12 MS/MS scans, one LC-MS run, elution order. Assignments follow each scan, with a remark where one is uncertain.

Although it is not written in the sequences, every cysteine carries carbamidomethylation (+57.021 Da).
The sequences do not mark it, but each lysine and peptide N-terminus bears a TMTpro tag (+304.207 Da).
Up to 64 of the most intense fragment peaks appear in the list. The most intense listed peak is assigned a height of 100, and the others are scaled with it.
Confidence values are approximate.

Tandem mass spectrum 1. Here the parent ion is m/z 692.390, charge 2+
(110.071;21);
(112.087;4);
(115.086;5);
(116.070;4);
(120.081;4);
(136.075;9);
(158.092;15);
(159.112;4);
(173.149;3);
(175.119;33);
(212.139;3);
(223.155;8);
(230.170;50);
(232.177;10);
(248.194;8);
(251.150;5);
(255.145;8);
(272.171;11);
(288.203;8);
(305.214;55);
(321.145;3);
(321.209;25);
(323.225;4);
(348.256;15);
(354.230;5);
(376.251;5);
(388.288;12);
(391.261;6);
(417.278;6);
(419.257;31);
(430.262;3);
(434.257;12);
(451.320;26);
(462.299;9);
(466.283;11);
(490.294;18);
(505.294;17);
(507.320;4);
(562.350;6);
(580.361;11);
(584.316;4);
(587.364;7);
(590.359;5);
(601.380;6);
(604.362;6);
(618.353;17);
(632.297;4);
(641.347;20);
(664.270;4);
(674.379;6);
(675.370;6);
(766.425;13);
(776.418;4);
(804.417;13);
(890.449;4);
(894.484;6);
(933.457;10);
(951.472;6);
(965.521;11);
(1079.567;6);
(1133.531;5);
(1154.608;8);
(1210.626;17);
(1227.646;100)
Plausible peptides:
1. GAGAGGEEK (prob. 0.80)
2. GGAAGGEEK (prob. 0.20)
These differ by one swap of neighbours.
What each peak is (best match): cleaved tag 305.214 | y1 451.320 | b3 490.294 | b5 618.353 | y4 766.425 | b7 804.417 | y2 580.361 | b8 933.457 | a3 462.299 | b6 675.370 | y2-H2O 562.350 | y6 894.484 | a5 590.359 | a7 776.418

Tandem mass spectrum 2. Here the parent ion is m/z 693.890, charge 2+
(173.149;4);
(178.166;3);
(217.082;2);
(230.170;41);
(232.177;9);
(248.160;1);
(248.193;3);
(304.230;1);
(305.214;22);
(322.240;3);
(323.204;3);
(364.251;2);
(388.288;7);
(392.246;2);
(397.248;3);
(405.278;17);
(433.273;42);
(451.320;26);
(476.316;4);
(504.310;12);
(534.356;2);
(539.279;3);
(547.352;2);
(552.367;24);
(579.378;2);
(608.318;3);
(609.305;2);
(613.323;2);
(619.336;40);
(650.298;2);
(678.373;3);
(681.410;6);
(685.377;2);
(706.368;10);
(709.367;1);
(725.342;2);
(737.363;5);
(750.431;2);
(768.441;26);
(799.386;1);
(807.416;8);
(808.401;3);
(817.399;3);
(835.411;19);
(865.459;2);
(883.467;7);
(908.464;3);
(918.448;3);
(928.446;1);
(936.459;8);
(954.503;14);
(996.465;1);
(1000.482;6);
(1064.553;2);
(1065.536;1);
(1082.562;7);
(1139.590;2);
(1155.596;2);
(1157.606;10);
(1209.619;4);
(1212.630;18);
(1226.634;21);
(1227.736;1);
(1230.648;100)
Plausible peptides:
1. QADSETK (prob. 0.99)
What each peak is: b1 433.273 | b3 619.336 | y1 451.320 | y4 768.441 | y2 552.367 | cleaved tag 305.214 | b5 835.411 | a1 405.278 | y6 954.503 | b2 504.310 | b4 706.368 | b6 936.459 | a5 807.416 | y5 883.467 | y3 681.410 | a2 476.316 | b5-H2O 817.399 | a4 678.373 | b6-H2O 918.448 | a6 908.464 | y2-H2O 534.356 | y5-H2O 865.459 | prec-NH3^2 685.377 | y4-H2O 750.431 | int SE 217.082

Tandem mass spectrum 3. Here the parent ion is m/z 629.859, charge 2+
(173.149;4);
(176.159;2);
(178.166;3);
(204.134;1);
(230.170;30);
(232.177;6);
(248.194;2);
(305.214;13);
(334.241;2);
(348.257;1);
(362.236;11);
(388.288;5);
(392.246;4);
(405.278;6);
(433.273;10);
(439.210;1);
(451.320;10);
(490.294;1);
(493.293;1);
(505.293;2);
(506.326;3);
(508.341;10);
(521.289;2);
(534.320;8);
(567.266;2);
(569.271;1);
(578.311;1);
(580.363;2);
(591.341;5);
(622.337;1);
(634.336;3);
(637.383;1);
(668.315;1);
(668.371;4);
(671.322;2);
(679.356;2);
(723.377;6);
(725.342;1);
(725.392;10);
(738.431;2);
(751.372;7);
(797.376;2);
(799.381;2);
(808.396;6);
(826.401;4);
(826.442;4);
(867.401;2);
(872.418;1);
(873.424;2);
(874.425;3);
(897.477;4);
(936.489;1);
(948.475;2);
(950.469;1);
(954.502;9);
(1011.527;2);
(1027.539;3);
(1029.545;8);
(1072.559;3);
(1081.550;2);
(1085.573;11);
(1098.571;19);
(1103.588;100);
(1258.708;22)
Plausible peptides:
1. GATGCGK (prob. 0.99)
What each peak is: prec 1258.708 | cleaved tag 305.214 | b1 362.236 | b2 433.273 | y1 451.320 | y2 508.341 | y4 725.392 | b3 534.320 | b5 751.372 | a5 723.377 | b6 808.396 | a2 405.278 | b4 591.341 | y5 826.442 | y3 668.371 | y6 897.477 | a3 506.326 | a1 334.241

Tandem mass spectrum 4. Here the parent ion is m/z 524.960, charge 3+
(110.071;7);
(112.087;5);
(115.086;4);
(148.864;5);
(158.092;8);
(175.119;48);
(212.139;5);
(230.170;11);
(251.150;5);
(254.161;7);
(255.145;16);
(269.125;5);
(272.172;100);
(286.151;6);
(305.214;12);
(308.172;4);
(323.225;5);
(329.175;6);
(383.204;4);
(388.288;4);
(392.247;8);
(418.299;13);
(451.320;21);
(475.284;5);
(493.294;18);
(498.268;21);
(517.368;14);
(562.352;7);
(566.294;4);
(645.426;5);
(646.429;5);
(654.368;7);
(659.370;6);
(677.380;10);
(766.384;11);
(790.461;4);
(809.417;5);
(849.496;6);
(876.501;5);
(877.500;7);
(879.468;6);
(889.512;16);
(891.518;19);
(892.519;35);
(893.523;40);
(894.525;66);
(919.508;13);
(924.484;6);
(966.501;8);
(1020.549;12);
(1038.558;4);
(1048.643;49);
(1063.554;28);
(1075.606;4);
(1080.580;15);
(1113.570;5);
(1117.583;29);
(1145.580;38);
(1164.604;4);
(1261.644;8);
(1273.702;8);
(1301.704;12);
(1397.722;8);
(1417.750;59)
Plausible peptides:
1. STPSLERPEPR (prob. 0.99)
What each peak is: y2 272.172 | y1 175.119 | y9-NH3 1063.554 | y4 498.268 | b2 493.294 | y2-NH3 255.145 | y9 1080.580 | b6 919.508 | cleaved tag 305.214 | b9 1301.704 | y6-NH3 766.384 | b4 677.380 | y1-NH3 158.092 | a9 1273.702 | y8-NH3 966.501 | b1 392.247 | a3 562.352 | y5 654.368 | y2-H2O 254.161 | b4-H2O 659.370 | y7-NH3 879.468 | immonium R-NH3 112.087 | b2-H2O 475.284 | y3-H2O 383.204 | b5 790.461 | y10-NH3 1164.604 | b7 1075.606

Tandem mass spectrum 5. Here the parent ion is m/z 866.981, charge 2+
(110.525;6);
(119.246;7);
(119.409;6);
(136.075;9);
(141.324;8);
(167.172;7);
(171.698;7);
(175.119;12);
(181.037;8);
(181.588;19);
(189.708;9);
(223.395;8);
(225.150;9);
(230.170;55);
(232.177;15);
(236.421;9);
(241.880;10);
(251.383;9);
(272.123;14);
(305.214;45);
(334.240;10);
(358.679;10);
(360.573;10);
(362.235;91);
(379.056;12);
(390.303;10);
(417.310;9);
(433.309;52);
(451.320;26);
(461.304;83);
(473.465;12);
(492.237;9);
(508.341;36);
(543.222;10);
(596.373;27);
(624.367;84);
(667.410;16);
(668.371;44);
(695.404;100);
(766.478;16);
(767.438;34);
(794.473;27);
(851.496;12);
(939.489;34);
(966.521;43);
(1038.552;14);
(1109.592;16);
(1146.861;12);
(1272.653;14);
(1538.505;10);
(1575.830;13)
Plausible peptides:
1. GVYAVGDVCGK (prob. 0.99)
What each peak is: b4 695.404 | b1 362.235 | b3 624.367 | b2 461.304 | a2 433.309 | cleaved tag 305.214 | y3 668.371 | b7 966.521 | y2 508.341 | y6 939.489 | y4 767.438 | a3 596.373 | b5 794.473 | y1 451.320 | y8 1109.592 | a5 766.478 | a4 667.410 | y9 1272.653 | y7 1038.552 | int VGD 272.123 | b6 851.496 | a1 334.240 | immonium Y 136.075

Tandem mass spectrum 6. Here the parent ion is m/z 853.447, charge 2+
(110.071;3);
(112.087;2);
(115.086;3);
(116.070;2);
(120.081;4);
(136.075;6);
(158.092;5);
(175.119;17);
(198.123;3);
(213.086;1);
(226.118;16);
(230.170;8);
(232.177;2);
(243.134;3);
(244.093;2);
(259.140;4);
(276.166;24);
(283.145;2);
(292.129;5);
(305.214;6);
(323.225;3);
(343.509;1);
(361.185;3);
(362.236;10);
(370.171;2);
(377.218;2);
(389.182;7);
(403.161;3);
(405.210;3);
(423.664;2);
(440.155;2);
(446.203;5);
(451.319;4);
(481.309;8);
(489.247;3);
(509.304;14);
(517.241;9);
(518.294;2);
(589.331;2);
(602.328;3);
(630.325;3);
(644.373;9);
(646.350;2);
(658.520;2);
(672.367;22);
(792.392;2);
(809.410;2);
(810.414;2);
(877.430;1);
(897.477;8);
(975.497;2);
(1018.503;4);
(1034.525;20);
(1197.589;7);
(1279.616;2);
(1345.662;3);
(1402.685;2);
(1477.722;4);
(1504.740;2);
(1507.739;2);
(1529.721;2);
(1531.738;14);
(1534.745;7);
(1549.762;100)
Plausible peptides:
1. GFYPQYGALETR (prob. 0.99)
What each peak is: y2 276.166 | b3 672.367 | y9 1034.525 | y1 175.119 | b2 509.304 | b1 362.236 | int PQYGA 517.241 | a3 644.373 | a2 481.309 | b5 897.477 | y10 1197.589 | int YPQ 389.182 | cleaved tag 305.214 | immonium Y 136.075 | y1-NH3 158.092 | int YGA 292.129 | int PQYG 446.203 | y2-NH3 259.140 | immonium F 120.081 | int PQYGAL 630.325 | y3 405.210 | y6 646.350 | y5 589.331 | y7 809.410 | immonium R-NH3 112.087 | y7-NH3 792.392 | y4 518.294

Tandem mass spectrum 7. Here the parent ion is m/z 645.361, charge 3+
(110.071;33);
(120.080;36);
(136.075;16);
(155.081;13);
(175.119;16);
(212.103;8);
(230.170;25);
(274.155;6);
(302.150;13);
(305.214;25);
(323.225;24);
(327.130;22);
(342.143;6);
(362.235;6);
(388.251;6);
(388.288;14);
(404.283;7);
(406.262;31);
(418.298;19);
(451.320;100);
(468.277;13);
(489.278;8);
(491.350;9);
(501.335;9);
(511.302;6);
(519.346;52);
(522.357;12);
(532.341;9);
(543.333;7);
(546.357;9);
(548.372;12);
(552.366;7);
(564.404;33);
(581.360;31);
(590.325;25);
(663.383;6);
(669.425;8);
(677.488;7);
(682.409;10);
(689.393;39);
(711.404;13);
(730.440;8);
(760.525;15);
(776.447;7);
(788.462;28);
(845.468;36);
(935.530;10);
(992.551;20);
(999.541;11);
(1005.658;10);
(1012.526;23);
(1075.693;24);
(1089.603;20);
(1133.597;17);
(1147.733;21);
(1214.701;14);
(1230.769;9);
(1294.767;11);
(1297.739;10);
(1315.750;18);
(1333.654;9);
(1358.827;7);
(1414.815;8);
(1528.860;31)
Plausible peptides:
1. TIPNDPGFVVTLSNR (prob. 0.99)
What each peak is: b2 519.346 | y6 689.393 | b5 845.468 | immonium F 120.080 | b1 406.262 | y7 788.462 | y5 590.325 | cleaved tag 305.214 | int PND 327.130 | y10 1089.603 | y9 992.551 | y1 175.119 | int PGF 302.150 | b7 999.541 | y8 935.530 | a2 491.350 | b2-H2O 501.335 | b4 730.440 | y4 489.278

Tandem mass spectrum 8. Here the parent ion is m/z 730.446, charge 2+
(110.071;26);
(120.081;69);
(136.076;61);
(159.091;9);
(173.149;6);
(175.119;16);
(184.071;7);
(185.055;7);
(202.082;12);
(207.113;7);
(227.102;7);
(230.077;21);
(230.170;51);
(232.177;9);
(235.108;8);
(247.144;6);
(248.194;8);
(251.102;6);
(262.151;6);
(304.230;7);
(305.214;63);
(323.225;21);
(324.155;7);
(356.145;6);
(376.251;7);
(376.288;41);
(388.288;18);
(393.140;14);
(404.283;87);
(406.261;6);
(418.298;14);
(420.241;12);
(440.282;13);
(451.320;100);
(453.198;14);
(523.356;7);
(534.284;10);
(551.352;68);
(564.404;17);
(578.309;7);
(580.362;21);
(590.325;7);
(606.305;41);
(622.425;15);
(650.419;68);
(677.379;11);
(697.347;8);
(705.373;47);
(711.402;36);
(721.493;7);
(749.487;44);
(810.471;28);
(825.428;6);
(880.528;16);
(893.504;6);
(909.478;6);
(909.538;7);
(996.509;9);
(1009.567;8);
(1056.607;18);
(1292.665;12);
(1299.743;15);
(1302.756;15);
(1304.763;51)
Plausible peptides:
1. VFVVMEK (prob. 0.99)
What each peak is: y1 451.320 | b1 404.283 | immonium F 120.081 | b3 650.419 | b2 551.352 | cleaved tag 305.214 | b4 749.487 | a1 376.288 | y3 711.402 | y4 810.471 | y2 580.362 | y6 1056.607 | b5 880.528 | a3 622.425 | b6 1009.567 | y5 909.538 | a2 523.356 | a4 721.493 | int FV 247.144

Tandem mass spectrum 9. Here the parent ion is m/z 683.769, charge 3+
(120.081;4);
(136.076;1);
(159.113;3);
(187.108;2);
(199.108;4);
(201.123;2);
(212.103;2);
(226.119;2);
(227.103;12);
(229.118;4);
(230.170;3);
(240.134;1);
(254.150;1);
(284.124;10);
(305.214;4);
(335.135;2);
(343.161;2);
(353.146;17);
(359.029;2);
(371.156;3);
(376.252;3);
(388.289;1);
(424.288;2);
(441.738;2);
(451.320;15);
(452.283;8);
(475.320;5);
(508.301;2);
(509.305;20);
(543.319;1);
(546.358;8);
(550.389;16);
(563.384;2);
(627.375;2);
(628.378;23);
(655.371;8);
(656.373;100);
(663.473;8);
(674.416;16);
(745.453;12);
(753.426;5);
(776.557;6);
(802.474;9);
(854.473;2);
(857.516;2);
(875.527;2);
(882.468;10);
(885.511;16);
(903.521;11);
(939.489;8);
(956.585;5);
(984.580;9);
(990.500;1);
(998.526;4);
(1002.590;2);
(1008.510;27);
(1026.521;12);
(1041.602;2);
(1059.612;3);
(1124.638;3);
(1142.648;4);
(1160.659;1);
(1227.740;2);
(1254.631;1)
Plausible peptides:
1. AVAQAGTVGTLLIVK (prob. 0.99)
What each peak is: b4 674.416 | b7-H2O 885.511 | y2 550.389 | y1 451.320 | b5 745.453 | b7 903.521 | b8-H2O 984.580 | b6 802.474 | y3 663.473 | b3 546.358 | y4 776.557 | b2 475.320 | b10-H2O 1142.648 | cleaved tag 305.214 | b9 1059.612 | b1 376.252 | b8 1002.590 | a7 875.527 | b9-H2O 1041.602 | b10 1160.659

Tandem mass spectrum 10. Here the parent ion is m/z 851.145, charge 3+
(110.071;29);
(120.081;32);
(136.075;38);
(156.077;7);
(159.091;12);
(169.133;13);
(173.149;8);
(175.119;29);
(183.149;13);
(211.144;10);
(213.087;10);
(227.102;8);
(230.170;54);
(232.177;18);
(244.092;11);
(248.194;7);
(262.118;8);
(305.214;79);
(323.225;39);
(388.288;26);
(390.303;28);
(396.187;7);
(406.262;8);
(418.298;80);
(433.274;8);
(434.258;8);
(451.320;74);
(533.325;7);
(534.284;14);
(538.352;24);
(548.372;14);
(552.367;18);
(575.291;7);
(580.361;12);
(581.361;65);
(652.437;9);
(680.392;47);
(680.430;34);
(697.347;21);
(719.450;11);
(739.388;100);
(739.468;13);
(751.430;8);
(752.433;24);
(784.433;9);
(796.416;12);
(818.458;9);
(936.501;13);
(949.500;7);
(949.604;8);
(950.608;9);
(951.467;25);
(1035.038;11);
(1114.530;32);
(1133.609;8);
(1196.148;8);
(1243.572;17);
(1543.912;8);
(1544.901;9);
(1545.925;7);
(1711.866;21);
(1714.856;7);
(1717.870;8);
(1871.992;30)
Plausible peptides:
1. LYVPVKEYPDFNFVGR (prob. 0.99)
What each peak is: y6 739.388 | b1 418.298 | cleaved tag 305.214 | b2 581.361 | immonium Y 136.075 | b3 680.430 | y9 1114.530 | immonium F 120.081 | y13 1871.992 | y1 175.119 | a1 390.303 | y8 951.467 | y10 1243.572 | y13^2 936.501 | b7^2 719.450 | int PD 213.087 | a3 652.437 | int FN 262.118 | y5-NH3 575.291

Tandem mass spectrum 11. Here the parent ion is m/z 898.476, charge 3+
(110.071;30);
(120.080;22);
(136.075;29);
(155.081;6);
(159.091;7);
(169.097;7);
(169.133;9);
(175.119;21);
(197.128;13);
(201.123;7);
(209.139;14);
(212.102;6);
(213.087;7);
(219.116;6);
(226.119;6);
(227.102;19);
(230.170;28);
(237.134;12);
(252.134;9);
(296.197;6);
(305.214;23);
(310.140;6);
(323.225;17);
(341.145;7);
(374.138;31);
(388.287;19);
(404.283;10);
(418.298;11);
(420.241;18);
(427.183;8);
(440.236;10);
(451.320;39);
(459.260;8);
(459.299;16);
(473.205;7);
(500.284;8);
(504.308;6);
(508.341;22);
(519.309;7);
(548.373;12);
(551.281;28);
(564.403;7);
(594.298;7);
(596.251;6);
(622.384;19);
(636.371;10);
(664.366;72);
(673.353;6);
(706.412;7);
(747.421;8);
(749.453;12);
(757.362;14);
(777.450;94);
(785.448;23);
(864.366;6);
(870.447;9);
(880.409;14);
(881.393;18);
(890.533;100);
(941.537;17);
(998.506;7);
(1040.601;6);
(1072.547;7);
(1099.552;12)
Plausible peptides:
1. DMIILPEM(ox)VGSM(ox)VGVYNGK (prob. 0.99)
What each peak is: b5 890.533 | b4 777.450 | b3 664.366 | y1 451.320 | int PEM(ox) 374.138 | immonium Y 136.075 | b2 551.281 | cleaved tag 305.214 | y4 785.448 | y2 508.341 | int PE 227.102 | y3 622.384 | b1 420.241 | y6 941.537 | a4 749.453 | a3 636.371 | int PEM(ox)V 473.205 | y7 1040.601

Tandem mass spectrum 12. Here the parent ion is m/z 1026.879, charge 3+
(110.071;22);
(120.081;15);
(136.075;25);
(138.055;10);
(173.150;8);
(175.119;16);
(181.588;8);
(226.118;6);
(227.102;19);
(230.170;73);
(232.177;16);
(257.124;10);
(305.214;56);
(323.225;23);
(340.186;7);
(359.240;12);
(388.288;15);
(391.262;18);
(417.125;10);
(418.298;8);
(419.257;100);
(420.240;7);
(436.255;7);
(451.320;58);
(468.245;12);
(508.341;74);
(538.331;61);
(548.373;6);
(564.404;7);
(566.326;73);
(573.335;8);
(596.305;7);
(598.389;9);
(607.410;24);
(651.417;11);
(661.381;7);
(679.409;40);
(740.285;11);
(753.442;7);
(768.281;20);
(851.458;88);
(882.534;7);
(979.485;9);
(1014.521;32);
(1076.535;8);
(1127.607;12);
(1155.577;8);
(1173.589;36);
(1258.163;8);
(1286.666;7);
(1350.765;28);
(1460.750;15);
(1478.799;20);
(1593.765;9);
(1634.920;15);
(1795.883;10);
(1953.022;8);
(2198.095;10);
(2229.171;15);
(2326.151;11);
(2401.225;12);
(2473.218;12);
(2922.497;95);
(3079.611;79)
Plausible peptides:
1. NFIGDYIGMEERPELQQFVGK (prob. 0.99)
What each peak is: b1 419.257 | b5 851.458 | y2 508.341 | b2 566.326 | a2 538.331 | y1 451.320 | cleaved tag 305.214 | b3 679.409 | b6 1014.521 | immonium Y 136.075 | y3 607.410 | int PE 227.102 | a1 391.262 | y11 1634.920 | immonium F 120.081 | int PELQ 468.245 | b7 1127.607 | a3 651.417 | y17-NH3 2326.151 | int QQ 257.124 | int PELQQ 596.305 | y10^2 753.442 | int PEL 340.186 | y5 882.534

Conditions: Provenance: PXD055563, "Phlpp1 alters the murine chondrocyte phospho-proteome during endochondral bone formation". Derived from Mus musculus. Sample conditions: material: chondrocytes; extract: total protein (unenriched); fraction: 07. Enzyme: trypsin. Acquired on Orbitrap Fusion Lumos.